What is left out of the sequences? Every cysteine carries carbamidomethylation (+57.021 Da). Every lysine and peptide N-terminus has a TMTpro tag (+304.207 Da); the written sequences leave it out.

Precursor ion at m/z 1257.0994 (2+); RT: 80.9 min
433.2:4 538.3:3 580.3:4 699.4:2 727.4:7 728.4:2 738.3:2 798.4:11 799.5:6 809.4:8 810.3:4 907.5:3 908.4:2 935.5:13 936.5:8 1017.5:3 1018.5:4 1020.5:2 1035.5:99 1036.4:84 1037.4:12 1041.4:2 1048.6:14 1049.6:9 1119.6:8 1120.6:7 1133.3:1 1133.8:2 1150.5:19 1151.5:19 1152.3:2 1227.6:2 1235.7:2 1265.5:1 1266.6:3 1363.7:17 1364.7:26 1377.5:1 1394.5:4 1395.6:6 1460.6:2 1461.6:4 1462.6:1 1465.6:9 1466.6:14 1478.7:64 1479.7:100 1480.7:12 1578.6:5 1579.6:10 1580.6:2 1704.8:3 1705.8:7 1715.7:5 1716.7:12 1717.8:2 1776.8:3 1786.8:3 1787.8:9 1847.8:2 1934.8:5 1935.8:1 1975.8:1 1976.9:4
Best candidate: QFFAHLAEDDPEAAETFDR - 0.99
Modifications: only the fixed ones
Molecular formula: C106[13C]7H162N26[15N]2O37
Theoretical neutral mass: 2512.1831 Da
Precursor mass error: +0.4 ppm
Explained intensity: 50%
Cleavages seen: 13 of 18
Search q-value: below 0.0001
Protein: O-methyltransferase (KY5_6672c, A0A291QIR9)
Residues: 137-155
Interpreted peaks: 538.3 -> y4, 738.3 -> y6, 809.4 -> y7, 1035.5 -> y9, 1150.5 -> y10, 1265.5 -> y11, 1394.5 -> y12, 1465.6 -> y13, 1578.6 -> y14, 1715.7 -> y15, 1786.8 -> y16, 433.2 -> b1, 580.3 -> b2, 727.4 -> b3, 798.4 -> b4, 935.5 -> b5, 1048.6 -> b6, 1119.6 -> b7, 1363.7 -> b9, 1478.7 -> b10, 1704.8 -> b12, 1017.5 -> y9-H2O, 1018.5 -> y9-NH3, 1377.5 -> y12-NH3, 1461.6 -> b10-NH3, 699.4 -> a3, 907.5 -> a5, 728.4 -> b3 M+1, 799.5 -> b4 M+1, 810.3 -> y7 M+1, 936.5 -> b5 M+1, 1049.6 -> b6 M+1, 1462.6 -> b10-NH3 M+1

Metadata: Taxon: Streptomyces formicae. Sample conditions: material: whole-cell biomass; medium: SFM agar; time: 5 days growth. Proteins were proteolysed with trypsin. Run on Orbitrap Eclipse, fragmented with CID. Expect fragment mass errors of up to 0.5 m/z.